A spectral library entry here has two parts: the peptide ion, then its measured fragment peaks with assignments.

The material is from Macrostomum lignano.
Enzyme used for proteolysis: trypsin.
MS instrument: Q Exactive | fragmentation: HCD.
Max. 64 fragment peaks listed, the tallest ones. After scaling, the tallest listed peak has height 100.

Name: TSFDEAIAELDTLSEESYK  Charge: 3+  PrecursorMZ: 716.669
101.072 7
102.056 14 imm E
105.066 11
120.081 29 imm F
129.102 11 y1-H2O+
130.087 9 y1-NH3+
136.076 8 imm Y
147.113 19 y1+
161.092 13 a2+
175.119 15
185.165 100
187.144 13
189.087 15 b2+
199.072 7
199.181 9
201.087 20
212.103 9
213.160 46
215.140 13
216.098 43
217.082 13
227.176 8
245.077 7
288.203 59
310.176 11 y2+
312.155 11
316.114 14 int(DEA)
317.218 22
325.187 10
329.182 22
397.209 17 y3+
428.250 9
432.247 10
526.251 10 y4+
563.286 15
566.331 9
567.334 9
633.252 11 b6-H2O+
637.332 11
638.332 11
651.262 11 b6+
655.294 13 y5+
676.371 10
679.417 8
680.418 11
738.380 19
739.382 25
742.326 42 y6+
764.341 7 b7+
777.418 21
778.421 28
851.464 10
852.466 20
855.407 14 y7+
890.504 22
891.506 37
956.458 15 y8+
1003.586 10
1004.590 31
1053.477 8 y9-H2O+
1071.485 19 y9+
1163.636 10
1218.676 8
1219.681 51
Reliability: 99%

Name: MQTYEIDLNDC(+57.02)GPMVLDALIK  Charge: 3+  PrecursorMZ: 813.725
104.053 57 imm M
113.071 11
120.081 100
129.103 13 y1-H2O+
133.043 9 imm C(cam)
136.076 24 imm Y
147.113 35 y1+
148.060 29
149.074 16
159.092 10
167.082 11
178.053 9
201.106 15
201.124 16
212.103 10
229.118 13
237.123 9
244.093 8
260.107 36 b2+
260.197 11 y2+
265.118 10
279.101 12
300.155 9 int(LDA)
300.173 9
303.348 19
357.175 11
361.154 11 b3+
387.133 9
394.162 9 int(TYE)
444.318 25 y4+
458.170 11
500.300 10 y9++
556.282 9 int(PMVLD)
559.344 9 y5+
571.254 27
653.257 8 b5+
672.430 42 y6+
718.327 24
740.399 9
746.860 15
746.937 20
771.497 13 y7+
846.379 28
859.486 8
999.589 29 y9+
1056.611 36 y10+
1339.748 9
2311.164 10
Reliability: 99%

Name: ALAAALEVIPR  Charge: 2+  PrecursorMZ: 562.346
110.072 4
115.087 10 int(AA-CO)
120.081 10
130.066 4
136.076 17
143.082 15 int(AA)
143.118 12
156.077 17
157.134 100 a2+
159.092 14
169.097 5
169.134 17
171.113 5
175.119 17 y1+
183.149 3 int(IP-CO)
185.129 93 b2+
187.108 6
205.097 16
211.145 5 int(IP)
214.119 27 int(AAA)
217.137 20
227.114 5
245.131 14
255.145 17 y2-NH3+
256.166 57 b3+
272.172 39 y2+
282.182 5
285.156 10
288.203 6
292.129 11
293.132 12
299.208 6 a4+
314.171 3 int(ALE)
327.202 22 b4+
342.204 3 int(LEV)
344.102 3
353.218 6
385.256 18 y3+
398.240 7 b5+
484.325 37 y4+
519.649 4
613.367 48 y5+
726.451 52 y6+
738.375 4
749.758 6
749.824 5
779.421 5
797.489 49 y7+
868.526 42 y8+
878.493 16
939.564 65 y9+
Reliability: 99%

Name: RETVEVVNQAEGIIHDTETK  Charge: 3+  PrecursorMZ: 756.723
101.072 33 imm Q
102.056 50 imm E
110.072 34 imm H
120.081 20
129.103 48 y1-H2O+
130.087 32 y1-NH3+
132.077 20
133.043 19
136.076 90
147.113 63 y1+
159.092 15
175.119 37
178.053 34
183.113 52
183.149 16
199.181 23
201.124 80
210.026 21
211.108 61
211.145 18
214.119 30
215.140 18
226.082 16
227.176 16
229.118 61
233.129 26
243.109 40
246.127 20
248.161 39 y2+
260.197 23
261.124 18
288.204 15
304.162 13
340.150 38
358.161 53
373.281 22
478.253 15 y4+
484.325 79
507.267 15 y9++
528.278 18 b9++
593.279 20 y5+
615.310 65 b5+
619.823 35
640.415 30
699.345 16
714.379 100 b6+
730.337 41 y6+
785.454 21 a7+
800.446 20
813.446 64 b7+
813.521 51
843.421 28 y7+
887.477 34
927.493 34 b8+
941.579 19
958.518 17
1013.527 36 y9+
1036.519 15
1045.549 17
1055.631 53
1137.562 15
1142.573 31 y10+
1154.693 21
1213.606 19 y11+
Reliability: 99%

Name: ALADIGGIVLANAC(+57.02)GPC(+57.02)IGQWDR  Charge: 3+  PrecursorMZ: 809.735
110.072 20
120.081 36
133.043 40 imm C(cam)
133.086 20
136.076 11
157.133 49 a2+
158.092 10 y1-NH3+
159.092 10 imm W
160.042 20
175.119 50 y1+
176.020 19
177.102 49
178.053 65
185.128 82 b2+
186.088 19 int(AN)
210.025 100
219.174 17
228.134 11 int(IGG)
240.664 11
256.165 11 b3+
290.146 18 y2+
301.186 16
315.112 18 int(C(+57.02)GP)
324.169 37
371.193 33 b4+
476.225 24 y3+
516.238 20 y8++
661.303 93 y5+
774.387 25 y6+
1031.470 43 y8+
1088.493 61 y9+
1248.519 31 y10+
Reliability: 99%